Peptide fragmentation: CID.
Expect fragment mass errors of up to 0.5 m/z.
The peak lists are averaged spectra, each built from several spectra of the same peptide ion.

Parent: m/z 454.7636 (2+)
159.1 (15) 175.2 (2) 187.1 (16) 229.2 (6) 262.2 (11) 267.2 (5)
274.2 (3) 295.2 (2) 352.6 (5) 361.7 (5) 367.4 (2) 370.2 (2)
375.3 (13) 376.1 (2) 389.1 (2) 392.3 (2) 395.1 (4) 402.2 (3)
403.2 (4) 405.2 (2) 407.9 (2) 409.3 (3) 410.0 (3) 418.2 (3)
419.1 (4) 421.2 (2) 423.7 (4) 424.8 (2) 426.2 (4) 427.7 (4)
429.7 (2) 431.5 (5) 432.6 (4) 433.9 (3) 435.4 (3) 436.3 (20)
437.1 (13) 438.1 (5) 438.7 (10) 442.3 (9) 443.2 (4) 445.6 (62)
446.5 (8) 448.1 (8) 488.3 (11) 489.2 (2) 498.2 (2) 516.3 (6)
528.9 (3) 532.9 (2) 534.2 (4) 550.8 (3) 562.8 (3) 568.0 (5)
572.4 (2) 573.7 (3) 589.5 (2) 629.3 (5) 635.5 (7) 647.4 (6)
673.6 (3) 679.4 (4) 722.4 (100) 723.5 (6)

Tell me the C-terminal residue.
R (arginine).

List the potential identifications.
SVSFLLSR
Match confidence: 99%

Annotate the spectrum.
| m/z | ion |
|---|---|
| 159.1 | a2 |
| 175.2 | y1 |
| 187.1 | b2 |
| 262.2 | y2 |
| 274.2 | b3 |
| 375.3 | y3 |
| 376.1 | y3 isotope |
| 403.2 | b4-H2O |
| 421.2 | b4 |
| 445.6 | precursor-H2O++ |
| 488.3 | y4 |
| 489.2 | y4 isotope |
| 516.3 | b5-H2O |
| 635.5 | y5 |
| 647.4 | b6 |
| 722.4 | y6 |
| 723.5 | y6 isotope |